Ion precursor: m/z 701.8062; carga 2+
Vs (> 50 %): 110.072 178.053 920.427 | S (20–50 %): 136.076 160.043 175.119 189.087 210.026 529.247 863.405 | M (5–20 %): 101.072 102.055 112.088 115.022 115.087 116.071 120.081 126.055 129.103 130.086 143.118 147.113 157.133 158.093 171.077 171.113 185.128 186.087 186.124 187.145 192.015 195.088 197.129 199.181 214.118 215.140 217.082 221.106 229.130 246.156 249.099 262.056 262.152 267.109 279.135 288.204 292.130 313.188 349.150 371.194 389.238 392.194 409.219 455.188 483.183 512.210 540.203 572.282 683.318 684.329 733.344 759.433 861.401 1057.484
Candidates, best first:
1) SEEHGYQYYAR (99%)
Elemental formula: C62H83N17O21; Share of listed intensity explained: 57%; Cleavages seen: 8 of 10; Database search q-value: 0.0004; From protein: Conserved membrane protein (MSMEI_0310, I7G1K3); Taxon: Mycolicibacterium smegmatis; Neutral mass: 1401.598 Da; Order not shown by the fragments: S1-E2, Y6-Q7
Assignments: 175.119 [y1], 246.156 [y2], 409.219 [y3], 572.282 [y4], 863.405 [y6], 920.427 [y7], 1057.484 [y8], 529.247 [y8²⁺], 217.082 [b2], 483.183 [b4], 540.203 [b5], 158.093 [y1-NH3], 229.130 [y2-NH3], 392.194 [y3-NH3], 683.318 [y5-NH3], 189.087 [a2], 455.188 [a4], 512.210 [a5], 195.088 [internal-HG], 249.099 [internal-EH-H2O], 267.109 [internal-EH], 292.130 [internal-YQ], 349.150 [internal-GYQ], 101.072 [imm. Q], 102.055 [imm. E], 110.072 [imm. H], 112.088 [imm. R-NH3], 136.076 [imm. Y]

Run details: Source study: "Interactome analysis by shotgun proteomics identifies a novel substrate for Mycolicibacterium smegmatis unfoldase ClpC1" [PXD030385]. This sample is of Mycolicibacterium smegmatis MC2 155 origin. Anti-FLAG co-IP, SDS-PAGE, in-gel DTT/iodoacetamide and trypsin digestion, C18 desalting; Ultimate 3000 nano-LC, 150-min gradient, Q Exactive Orbitrap, data-dependent top10 HCD. Sample details: strain: MC2155; treatment: anti-FLAG co-immunoprecipitation. Cleaved with trypsin. Acquired on Q Exactive.